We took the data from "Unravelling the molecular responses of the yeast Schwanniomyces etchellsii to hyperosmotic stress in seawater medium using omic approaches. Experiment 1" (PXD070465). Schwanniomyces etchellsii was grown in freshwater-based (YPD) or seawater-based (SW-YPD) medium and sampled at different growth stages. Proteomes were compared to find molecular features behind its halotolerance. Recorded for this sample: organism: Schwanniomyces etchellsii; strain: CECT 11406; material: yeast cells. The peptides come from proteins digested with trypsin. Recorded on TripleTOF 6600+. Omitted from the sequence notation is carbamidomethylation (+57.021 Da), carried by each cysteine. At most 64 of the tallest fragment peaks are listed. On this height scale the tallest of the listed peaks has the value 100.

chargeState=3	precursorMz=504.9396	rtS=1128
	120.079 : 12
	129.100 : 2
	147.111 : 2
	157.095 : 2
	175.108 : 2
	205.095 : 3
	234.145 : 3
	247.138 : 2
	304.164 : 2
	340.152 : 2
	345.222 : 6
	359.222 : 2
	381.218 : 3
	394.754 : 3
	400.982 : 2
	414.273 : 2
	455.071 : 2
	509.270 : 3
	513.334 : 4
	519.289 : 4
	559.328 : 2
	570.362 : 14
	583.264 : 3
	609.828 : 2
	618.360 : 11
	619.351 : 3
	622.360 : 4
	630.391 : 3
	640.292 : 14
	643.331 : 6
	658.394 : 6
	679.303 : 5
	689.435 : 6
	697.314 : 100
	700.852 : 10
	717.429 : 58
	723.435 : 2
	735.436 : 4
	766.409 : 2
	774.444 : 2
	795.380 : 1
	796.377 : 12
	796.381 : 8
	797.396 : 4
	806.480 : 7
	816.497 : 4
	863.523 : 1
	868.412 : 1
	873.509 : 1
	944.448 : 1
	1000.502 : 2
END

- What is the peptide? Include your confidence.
  SKVVVGFVGGSDFSK (firm, 99%)

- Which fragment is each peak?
  y7 at 697.31 | b7 at 717.43 | b6 at 570.36 | y6 at 640.29 | imm F at 120.08 | y8 at 796.38 | a7 at 689.44 | y7-H2O at 679.30 | b8 at 816.50 | b5 at 513.33 | y3 at 381.22 | internal-GF at 205.10 | y5 at 583.26 | y2 at 234.15 | b7²⁺ at 359.22 | internal-VG at 157.10 | y7-H2O²⁺ at 340.15 | b4 at 414.27 | y1 at 147.11 | internal-VGF at 304.16 | b9 at 873.51